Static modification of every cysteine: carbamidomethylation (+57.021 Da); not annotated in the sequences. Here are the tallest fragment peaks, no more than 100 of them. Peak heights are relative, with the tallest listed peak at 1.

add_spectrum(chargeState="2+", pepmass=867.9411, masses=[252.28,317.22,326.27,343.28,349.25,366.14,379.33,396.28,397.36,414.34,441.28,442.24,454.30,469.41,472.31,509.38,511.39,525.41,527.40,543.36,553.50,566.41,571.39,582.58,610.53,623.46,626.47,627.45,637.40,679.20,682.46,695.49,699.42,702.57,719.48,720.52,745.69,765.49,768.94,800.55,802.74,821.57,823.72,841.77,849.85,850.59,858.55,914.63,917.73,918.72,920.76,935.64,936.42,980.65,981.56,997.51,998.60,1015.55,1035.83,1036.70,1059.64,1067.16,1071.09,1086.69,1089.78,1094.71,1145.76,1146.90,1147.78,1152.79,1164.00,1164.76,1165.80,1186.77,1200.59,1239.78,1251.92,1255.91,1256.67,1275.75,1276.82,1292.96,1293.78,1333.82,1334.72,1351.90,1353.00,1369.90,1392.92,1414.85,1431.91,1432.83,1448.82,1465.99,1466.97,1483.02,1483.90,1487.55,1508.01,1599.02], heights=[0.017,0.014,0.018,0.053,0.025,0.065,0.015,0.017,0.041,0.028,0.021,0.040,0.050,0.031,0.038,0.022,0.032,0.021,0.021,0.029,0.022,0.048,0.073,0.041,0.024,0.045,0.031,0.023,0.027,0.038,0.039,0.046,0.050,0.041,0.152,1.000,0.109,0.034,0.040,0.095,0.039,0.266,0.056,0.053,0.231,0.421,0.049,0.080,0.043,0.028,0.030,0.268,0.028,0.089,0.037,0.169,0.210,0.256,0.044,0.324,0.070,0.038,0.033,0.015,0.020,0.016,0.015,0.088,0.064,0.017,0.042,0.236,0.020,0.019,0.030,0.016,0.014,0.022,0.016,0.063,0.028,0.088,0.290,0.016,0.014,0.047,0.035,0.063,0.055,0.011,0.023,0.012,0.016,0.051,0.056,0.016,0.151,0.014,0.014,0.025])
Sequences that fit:
* LNDVEQTNTPGSLNPK[Label:13C(6)15N(2)] (prob. 99%)
Modifications: a heavy SILAC label on K16
Elemental formula: C66[13C]6H119N19[15N]2O28
Mass error: +0.1 ppm
Explained intensity: 59%
Bond coverage: 11 of 15
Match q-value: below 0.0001
Taxon: Staphylococcus aureus
Stretches of unproven order: L1-D3, S12-L13, P15-K16
Annotation: 252.28 y2; 326.27 b3-NH3; 343.28 b3; 349.25 y3-NH3; 414.34 a4; 442.24 b4; 543.36 a5; 553.50 b5-H2O; 566.41 y5; 571.39 b5; 623.46 y6; 682.46 b6-NH3; 699.42 b6; 702.57 y7-H2O; 720.52 y7; 745.69 y14-H2O²⁺; 800.55 b7; 821.57 y8; 914.63 b8; 935.64 y9; 997.51 b9-H2O; 998.60 b9-NH3; 1015.55 b9; 1036.70 y10; 1164.76 y11; 1165.80 y11+i; 1275.75 y12-H2O; 1293.78 y12; 1351.90 b13-H2O; 1353.00 b13-H2O+i; 1369.90 b13; 1392.92 y13; 1483.90 b14

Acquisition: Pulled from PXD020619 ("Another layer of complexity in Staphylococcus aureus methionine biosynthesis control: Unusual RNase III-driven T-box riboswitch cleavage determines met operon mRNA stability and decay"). Sample from Staphylococcus aureus subsp. aureus str. Newman. Sample details: strain: Newman; material: cells; medium: chemically defined medium without methionine; treatment: methionine addition after methionine deprivation; dose: 10 mM methionine. Digest: trypsin. MS2 resolution: low (0.5 m/z tolerance).